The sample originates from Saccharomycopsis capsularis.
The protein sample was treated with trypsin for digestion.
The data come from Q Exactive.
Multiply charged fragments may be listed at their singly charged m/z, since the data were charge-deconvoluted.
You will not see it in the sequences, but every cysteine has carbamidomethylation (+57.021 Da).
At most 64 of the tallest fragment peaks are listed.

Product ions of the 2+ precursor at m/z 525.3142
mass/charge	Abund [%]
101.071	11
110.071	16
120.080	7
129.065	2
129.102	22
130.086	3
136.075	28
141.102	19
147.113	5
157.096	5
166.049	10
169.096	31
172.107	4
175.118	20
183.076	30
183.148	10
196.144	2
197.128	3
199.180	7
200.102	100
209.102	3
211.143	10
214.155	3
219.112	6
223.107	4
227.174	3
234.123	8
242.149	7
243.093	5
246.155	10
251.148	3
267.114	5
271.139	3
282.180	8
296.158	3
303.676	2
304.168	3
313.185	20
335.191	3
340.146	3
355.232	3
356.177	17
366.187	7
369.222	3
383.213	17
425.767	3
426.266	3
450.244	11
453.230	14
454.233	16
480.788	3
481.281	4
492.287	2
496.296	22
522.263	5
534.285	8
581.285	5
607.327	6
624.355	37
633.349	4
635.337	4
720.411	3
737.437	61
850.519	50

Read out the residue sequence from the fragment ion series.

The uncharged mass of the precursor at m/z 525.3142 (2+) is 1048.614 Da.

y series, C-terminal residue first, counted from water plus a proton (19.018):
y1 175.118: +156.100 = R
y2 246.155: +71.037 = A
y3 383.213: +137.058 = H
y4 496.296: +113.083 = L/I
y5 624.355: +128.059 = Q
y6 737.437: +113.082 = L/I
y7 850.519: +113.082 = L/I
From the last y ion up to MH+: 199.10 = a mass that would fit A + Q

Here is the b series, read from the N-terminus and starting from a proton (1.007):
b2 200.102: +199.095 = a mass that would fit A + Q
b3 313.185: +113.083 = L/I
b4 426.266: +113.081 = L/I

Reading, N- to C-terminus: {199.095}LLQLHAR (unresolved stretches are given as masses). L stands for leucine or isoleucine, which have the same mass.

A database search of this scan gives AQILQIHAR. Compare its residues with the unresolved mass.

199.095: AQ, 199.096 by calculation
Total: 1048.614 Da calculated, 1048.614 Da from the precursor.

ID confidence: 99%
Explained peaks: Q immonium at 101.071 | H immonium at 110.071 | a2 at 172.107 | y1 at 175.118 | b2-NH3 at 183.076 | internal-IL-CO at 199.180 | b2 at 200.102 | internal-HA at 209.102 | internal-QI-CO at 214.155 | internal-IL at 227.174 | internal-QI at 242.149 | y2 at 246.155 | internal-IH at 251.148 | b3-NH3 at 296.158 | y5-NH3^2+ at 304.168 | b3 at 313.185 | internal-QIL at 355.232 | y3-NH3 at 366.187 | y6^2+ at 369.222 | y3 at 383.213 | y7^2+ at 425.767 | b4 at 426.266 | internal-QIHA at 450.244 | y8-NH3^2+ at 481.281 | internal-LQIH at 492.287 | y4 at 496.296 | y5-NH3 at 607.327 | y5 at 624.355 | y6-NH3 at 720.411 | y6 at 737.437 | y7 at 850.519